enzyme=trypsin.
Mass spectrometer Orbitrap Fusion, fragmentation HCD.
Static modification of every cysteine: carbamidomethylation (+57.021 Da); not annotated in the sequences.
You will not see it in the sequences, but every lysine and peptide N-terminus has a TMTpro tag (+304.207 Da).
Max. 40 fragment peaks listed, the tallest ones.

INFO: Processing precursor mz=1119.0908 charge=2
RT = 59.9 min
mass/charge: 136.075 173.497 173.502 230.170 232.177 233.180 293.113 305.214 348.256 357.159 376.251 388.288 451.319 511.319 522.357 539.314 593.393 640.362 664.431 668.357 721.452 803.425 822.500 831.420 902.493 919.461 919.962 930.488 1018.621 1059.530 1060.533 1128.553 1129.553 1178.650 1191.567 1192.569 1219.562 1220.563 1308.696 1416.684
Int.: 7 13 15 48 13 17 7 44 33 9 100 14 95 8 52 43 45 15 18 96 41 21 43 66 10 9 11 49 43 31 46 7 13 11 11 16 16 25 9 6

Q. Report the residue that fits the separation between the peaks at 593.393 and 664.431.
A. The gap amounts to 71.038; the matching residue is alanine (A) at residue mass 71.037.

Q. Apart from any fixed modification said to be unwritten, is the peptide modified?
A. None to report.

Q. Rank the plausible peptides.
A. {"AYEYVECPVTGAAAK": 0.99}

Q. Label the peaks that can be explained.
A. 136.075 is immonium Y; 293.113 is int(YE); 305.214 is cleaved tag; 348.256 is a1; 357.159 is int(CPV); 376.251 is b1; 451.319 is y1; 511.319 is a2; 522.357 is y2; 539.314 is b2; 593.393 is y3; 640.362 is a3; 664.431 is y4; 668.357 is b3; 721.452 is y5; 803.425 is a4; 822.500 is y6; 831.420 is b4; 902.493 is a5; 930.488 is b5; 1018.621 is y8; 1059.530 is b6; 1178.650 is y9; 1191.567 is a7; 1192.569 is a7+i; 1219.562 is b7

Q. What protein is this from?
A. Holocytochrome c-type synthase (Hccs, D3ZL85), residues 66 to 80.

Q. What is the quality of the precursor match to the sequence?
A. Calculation gives m/z 1119.0920, hence an error of -1.1 ppm.

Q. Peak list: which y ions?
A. y1, y2, y3, y4, y5, y6, y8 and y9.

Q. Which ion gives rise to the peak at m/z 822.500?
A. That's y6 at m/z 822.500, in other words the last 6 residues (TGAAAK), charge 1+.